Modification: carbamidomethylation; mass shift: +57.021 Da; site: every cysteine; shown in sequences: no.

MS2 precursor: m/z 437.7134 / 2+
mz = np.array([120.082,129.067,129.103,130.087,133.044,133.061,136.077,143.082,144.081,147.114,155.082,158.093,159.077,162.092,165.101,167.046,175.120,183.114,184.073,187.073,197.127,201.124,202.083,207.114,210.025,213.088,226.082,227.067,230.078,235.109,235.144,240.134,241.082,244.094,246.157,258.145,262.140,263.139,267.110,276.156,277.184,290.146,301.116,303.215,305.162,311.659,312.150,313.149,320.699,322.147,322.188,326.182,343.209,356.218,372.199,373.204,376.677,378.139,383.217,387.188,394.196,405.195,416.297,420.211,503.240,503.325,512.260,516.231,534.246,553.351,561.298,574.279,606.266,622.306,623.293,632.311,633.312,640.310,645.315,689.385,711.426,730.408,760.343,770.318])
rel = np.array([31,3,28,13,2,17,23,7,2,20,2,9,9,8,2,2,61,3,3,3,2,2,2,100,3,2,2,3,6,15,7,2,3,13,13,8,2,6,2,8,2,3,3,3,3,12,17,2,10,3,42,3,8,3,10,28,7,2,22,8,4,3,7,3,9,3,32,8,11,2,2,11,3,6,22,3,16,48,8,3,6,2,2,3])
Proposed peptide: SFQEHAR
Match confidence: high, 99%
Molecular formula: C37H55N13O12
Explained intensity: 40%
Bonds covered: 6 of 6
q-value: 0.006
Protein: Peroxisome biogenesis protein 7 (PEX7, Q9XF57)
Position in protein: 101-107
Taxon: Arabidopsis thaliana
Explained peaks: imm(F) at 120.082 | y1-NH3 at 158.093 | y1 at 175.120 | a2 at 207.114 | b2 at 235.109 | y2 at 246.157 | int(EH) at 267.110 | y5-H2O^2 at 311.659 | y5-NH3^2 at 312.150 | y3 at 383.217 | y6^2 at 394.196 | y4 at 512.260 | y5-H2O at 622.306 | y5-NH3 at 623.293

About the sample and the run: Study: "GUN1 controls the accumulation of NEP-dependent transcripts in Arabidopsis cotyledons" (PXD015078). The sample was obtained from Arabidopsis thaliana. Sample conditions: strain: Col-0; genotype: wild type; material: seedlings (cotyledons); treatment: none (no lincomycin); time: 6 days after sowing; extract: soluble protein fraction. The proteins were cleaved with trypsin. Spectra were acquired on Q Exactive.